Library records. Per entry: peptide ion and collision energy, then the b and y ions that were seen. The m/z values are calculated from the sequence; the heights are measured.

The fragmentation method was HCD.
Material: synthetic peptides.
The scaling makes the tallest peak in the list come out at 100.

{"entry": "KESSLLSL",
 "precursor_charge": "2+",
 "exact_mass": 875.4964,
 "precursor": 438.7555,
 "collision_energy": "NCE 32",
 "m_z": [132.102, 219.134, 258.145, 332.218, 345.177, 373.208, 432.209, 545.293, 658.377, 745.409],
 "ab": [78, 100, 10, 2, 9, 2, 8, 51, 32, 12],
 "label": ["y1", "y2", "b2", "y3", "b3", "b7^2+", "b4", "b5", "b6", "b7"]}

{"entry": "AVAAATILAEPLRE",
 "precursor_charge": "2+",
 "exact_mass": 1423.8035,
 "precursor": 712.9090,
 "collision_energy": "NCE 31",
 "m_z": [171.113, 242.150, 304.162, 313.187, 384.224, 414.235, 485.272, 514.298, 598.356, 643.341, 711.440, 714.378, 782.477, 827.462, 940.546, 1041.594, 1112.631, 1183.668, 1254.705],
 "ab": [29, 47, 5, 32, 13, 4, 12, 58, 5, 36, 4, 74, 2, 100, 38, 51, 32, 14, 18],
 "label": ["b2", "b3", "y2", "b4", "b5", "y7^2+", "b6", "y4", "b7", "y5", "b8", "y6", "b9", "y7", "y8", "y9", "y10", "y11", "y12"]}

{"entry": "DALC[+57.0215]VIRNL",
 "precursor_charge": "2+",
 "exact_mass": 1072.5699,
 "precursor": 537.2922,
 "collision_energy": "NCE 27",
 "m_z": [132.102, 187.071, 246.145, 300.155, 387.718, 402.246, 444.260, 460.186, 515.330, 559.254, 614.398, 774.429, 828.440, 887.513, 942.483],
 "ab": [25, 86, 10, 51, 10, 59, 6, 14, 98, 9, 93, 100, 6, 7, 4],
 "label": ["y1", "b2", "y2", "b3", "y6^2+", "y3", "y7^2+", "b4", "y4", "b5", "y5", "y6", "b7", "y7", "b8"]}

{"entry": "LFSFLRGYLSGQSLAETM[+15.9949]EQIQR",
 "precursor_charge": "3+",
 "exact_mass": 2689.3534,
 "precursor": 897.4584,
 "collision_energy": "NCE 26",
 "m_z": [175.119, 261.160, 303.178, 348.192, 416.262, 461.227, 544.320, 561.266, 617.808, 661.324, 673.363, 685.367, 728.883, 764.445, 785.425, 797.380, 820.398, 820.943, 885.465, 921.446, 935.989, 984.530, 1042.016, 1050.488, 1097.614, 1121.526, 1138.057, 1184.646, 1194.599, 1215.608, 1234.610, 1241.668, 1321.642, 1369.726, 1456.758, 1569.842, 1640.880],
 "ab": [32, 16, 52, 4, 36, 16, 16, 8, 12, 4, 40, 20, 40, 16, 8, 4, 32, 12, 12, 64, 4, 24, 4, 80, 44, 100, 8, 20, 8, 16, 16, 16, 16, 20, 16, 16, 8],
 "label": ["y1", "b2", "y2", "b3", "y3", "y7^2+", "y4", "y9^2+", "y10^2+", "y11^2+", "y5", "b12^2+", "b13^2+", "b6", "b14^2+", "y14^2+", "y6", "b15^2+", "b16^2+", "y7", "b17^2+", "b8", "y18^2+", "y8", "b9", "y9", "b20^2+", "b10", "b21^2+", "y21^2+", "y10", "b11", "y11", "b12", "b13", "b14", "b15"]}

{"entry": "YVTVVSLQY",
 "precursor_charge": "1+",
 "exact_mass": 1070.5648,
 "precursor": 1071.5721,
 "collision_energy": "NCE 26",
 "m_z": [263.139, 310.140, 364.187, 423.224, 463.255, 510.256, 562.324, 609.324, 649.356, 708.393, 762.440, 809.440, 890.498],
 "ab": [17, 30, 38, 9, 100, 12, 66, 26, 36, 7, 24, 5, 24],
 "label": ["b2", "y2", "b3", "y3", "b4", "y4", "b5", "y5", "b6", "y6", "b7", "y7", "b8"]}

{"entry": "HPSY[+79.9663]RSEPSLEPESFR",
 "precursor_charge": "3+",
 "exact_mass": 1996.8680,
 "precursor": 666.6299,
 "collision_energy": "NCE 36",
 "m_z": [175.119, 235.119, 318.161, 322.187, 409.219, 469.182, 531.267, 538.262, 561.224, 635.315, 682.288, 764.357, 838.869, 877.441, 882.385, 930.912, 964.473, 1061.526, 1190.569, 1277.601],
 "ab": [19, 39, 6, 4, 19, 2, 1, 4, 1, 67, 4, 12, 4, 8, 29, 100, 6, 34, 2, 4],
 "label": ["y1", "b2", "y5^2+", "y2", "y3", "b7^2+", "y9^2+", "y4", "b9^2+", "y5", "b11^2+", "y6", "y13^2+", "y7", "y14^2+", "y15^2+", "y8", "y9", "y10", "y11"]}

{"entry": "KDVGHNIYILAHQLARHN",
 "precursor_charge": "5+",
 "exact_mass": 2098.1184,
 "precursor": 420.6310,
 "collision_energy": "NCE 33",
 "m_z": [133.061, 244.129, 249.133, 269.143, 270.120, 292.491, 305.675, 316.170, 326.164, 343.198, 353.865, 369.704, 382.706, 391.560, 400.219, 426.221, 438.233, 464.238, 473.752, 497.258, 520.780, 530.294, 537.278, 567.310, 586.317, 586.836, 610.342, 651.321, 668.368, 724.910, 738.401, 764.405, 781.931, 875.459, 927.468, 946.497, 1040.552, 1059.581],
 "ab": [26, 5, 2, 17, 17, 16, 3, 7, 63, 2, 6, 13, 43, 3, 10, 13, 100, 31, 62, 29, 8, 64, 18, 2, 3, 30, 42, 13, 16, 2, 49, 8, 3, 8, 6, 7, 2, 2],
 "label": ["y1", "b2", "y4^2+", "b5^2+", "y2", "y7^3+", "y5^2+", "y8^3+", "b6^2+", "b3", "y9^3+", "y6^2+", "b7^2+", "y10^3+", "b4", "y3", "y7^2+", "b8^2+", "y8^2+", "y4", "b9^2+", "y9^2+", "b5", "y14^3+", "y15^3+", "y10^2+", "y5", "b6", "y11^2+", "y12^2+", "y6", "b7", "y13^2+", "y7", "b8", "y8", "b9", "y9"]}

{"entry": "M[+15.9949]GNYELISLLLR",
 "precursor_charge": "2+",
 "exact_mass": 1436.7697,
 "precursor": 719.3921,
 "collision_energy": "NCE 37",
 "m_z": [175.119, 205.064, 288.203, 319.107, 401.287, 482.170, 514.371, 601.403, 611.213, 714.487, 827.571, 956.614, 1119.677, 1233.720, 1290.742],
 "ab": [36, 68, 13, 44, 16, 12, 14, 85, 4, 79, 100, 87, 66, 18, 15],
 "label": ["y1", "b2", "y2", "b3", "y3", "b4", "y4", "y5", "b5", "y6", "y7", "y8", "y9", "y10", "y11"]}

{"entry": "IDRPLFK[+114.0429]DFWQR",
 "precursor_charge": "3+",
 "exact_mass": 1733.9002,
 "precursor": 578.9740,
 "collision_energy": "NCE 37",
 "m_z": [175.119, 229.118, 303.178, 385.219, 482.272, 489.257, 595.356, 636.325, 675.851, 716.872, 742.425, 751.352, 753.902, 811.415, 984.562, 993.490, 1099.589, 1140.558, 1350.695],
 "ab": [37, 4, 26, 29, 5, 59, 43, 89, 3, 2, 34, 100, 16, 49, 3, 17, 6, 7, 6],
 "label": ["y1", "b2", "y2", "b3", "b4", "y3", "b5", "y4", "y9^2+", "b10^2+", "b6", "y5", "y10^2+", "y11^2+", "b7", "y6", "b8", "y7", "y9"]}

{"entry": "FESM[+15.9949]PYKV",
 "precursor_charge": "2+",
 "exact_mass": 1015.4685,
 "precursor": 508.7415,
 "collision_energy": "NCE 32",
 "m_z": [118.086, 246.181, 277.118, 364.150, 370.686, 506.297, 511.186, 608.238, 653.333, 740.365, 771.302, 869.407],
 "ab": [7, 45, 58, 15, 4, 100, 12, 2, 7, 93, 3, 37],
 "label": ["y1", "y2", "b2", "b3", "y6^2+", "y4", "b4", "b5", "y5", "y6", "b6", "y7"]}

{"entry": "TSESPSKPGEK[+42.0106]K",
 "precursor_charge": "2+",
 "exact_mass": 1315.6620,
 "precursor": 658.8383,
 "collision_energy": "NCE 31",
 "m_z": [147.113, 189.087, 317.218, 318.130, 405.162, 456.761, 500.277, 564.798, 600.335, 608.314, 717.341, 912.515, 999.547],
 "ab": [8, 30, 29, 10, 19, 36, 40, 19, 84, 28, 7, 100, 41],
 "label": ["y1", "b2", "y2", "b3", "b4", "y8^2+", "y9^2+", "y10^2+", "y5", "y11^2+", "b7", "y8", "y9"]}